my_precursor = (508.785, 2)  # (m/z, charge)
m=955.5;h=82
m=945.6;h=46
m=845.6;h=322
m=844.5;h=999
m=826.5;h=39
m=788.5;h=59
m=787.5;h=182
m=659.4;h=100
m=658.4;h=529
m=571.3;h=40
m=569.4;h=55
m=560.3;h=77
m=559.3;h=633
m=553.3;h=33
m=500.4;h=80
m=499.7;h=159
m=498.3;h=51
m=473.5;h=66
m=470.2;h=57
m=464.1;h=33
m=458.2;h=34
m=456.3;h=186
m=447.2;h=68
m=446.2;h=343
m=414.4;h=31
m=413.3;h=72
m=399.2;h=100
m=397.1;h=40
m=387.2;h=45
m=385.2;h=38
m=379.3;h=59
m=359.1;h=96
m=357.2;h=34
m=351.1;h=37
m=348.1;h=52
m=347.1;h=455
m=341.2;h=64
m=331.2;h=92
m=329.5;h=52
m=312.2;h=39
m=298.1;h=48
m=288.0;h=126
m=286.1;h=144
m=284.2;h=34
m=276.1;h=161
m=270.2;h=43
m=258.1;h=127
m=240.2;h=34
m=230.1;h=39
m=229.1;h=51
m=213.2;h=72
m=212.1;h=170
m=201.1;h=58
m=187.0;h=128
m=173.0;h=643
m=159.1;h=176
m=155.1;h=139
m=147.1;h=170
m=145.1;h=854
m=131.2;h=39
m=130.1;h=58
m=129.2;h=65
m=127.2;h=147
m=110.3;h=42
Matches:
- ATGEVLVAEK (confidence 99%)
Theoretical neutral mass: 1015.5550 Da
Backbone bonds with an ion: 9 of 9
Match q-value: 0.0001
Residues the ladder does not order: none
Identified fragments:
- a2, 145.1
- y1, 147.1
- b2-H2O, 155.1
- b2, 173.0
- b3-H2O, 212.1
- b3, 230.1
- y2-H2O, 258.1
- y2, 276.1
- a4, 331.2
- b4-H2O, 341.2
- y3, 347.1
- b4, 359.1
- y4, 446.2
- y4 13C, 447.2
- b5, 458.2
- prec-H2O 2+, 499.7
- b6-H2O, 553.3
- y5, 559.3
- y5 13C, 560.3
- b6, 571.3
- y6, 658.4
- y6 13C, 659.4
- y7, 787.5
- y7 13C, 788.5
- y8-H2O, 826.5
- y8, 844.5
- y8 13C, 845.6
- y9, 945.6

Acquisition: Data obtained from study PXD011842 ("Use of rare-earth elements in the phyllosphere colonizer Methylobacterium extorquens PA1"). The sample analysed here came from Methylorubrum extorquens PA1. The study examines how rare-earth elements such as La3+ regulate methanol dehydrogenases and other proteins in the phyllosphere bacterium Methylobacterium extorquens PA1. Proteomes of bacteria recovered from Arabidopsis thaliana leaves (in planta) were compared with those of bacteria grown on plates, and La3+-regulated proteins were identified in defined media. Proteolysis was carried out with trypsin. Note that the data were acquired on Orbitrap Fusion with HCD fragmentation. Expect fragment mass errors of up to 0.5 m/z.